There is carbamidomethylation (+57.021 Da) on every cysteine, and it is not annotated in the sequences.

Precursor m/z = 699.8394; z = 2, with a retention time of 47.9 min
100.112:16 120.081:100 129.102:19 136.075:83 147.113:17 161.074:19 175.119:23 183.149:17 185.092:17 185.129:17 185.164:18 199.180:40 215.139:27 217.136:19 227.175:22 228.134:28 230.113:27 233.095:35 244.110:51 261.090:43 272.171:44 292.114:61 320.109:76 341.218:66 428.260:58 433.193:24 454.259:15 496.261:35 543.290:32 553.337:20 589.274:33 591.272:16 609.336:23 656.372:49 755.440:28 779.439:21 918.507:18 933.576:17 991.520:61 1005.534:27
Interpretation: EMFPDGILYASR (very strong)
Mods: none
Elemental formula: C63H95N15O19S
Monoisotopic mass: 1397.6649 Da
Intensity explained: 29%
Cleavages seen: 5 of 11
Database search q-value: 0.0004
Protein match: Serine decarboxylase (SDC, Q9MA74)
Protein positions: 187-198
Residues the ladder does not order: E1-M2, P4-D5, G6-I7, L8-S11
Peak assignments:
y1 +R: 175.119
y5: 609.336
y7 +GI: 779.439
y9 +PD: 991.520
b2 +EM: 261.090
a2: 233.095
immonium F: 120.081
immonium Y: 136.075

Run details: The sample under study is from Arabidopsis thaliana. Sample details: material: anthers; time: flower stage 12-15; genotype: QQS overexpression (35S:QQS-GFP); extract: anti-GFP immunoprecipitation. Enzyme used for proteolysis: trypsin. Recorded with HCD fragmentation (instrument: LTQ).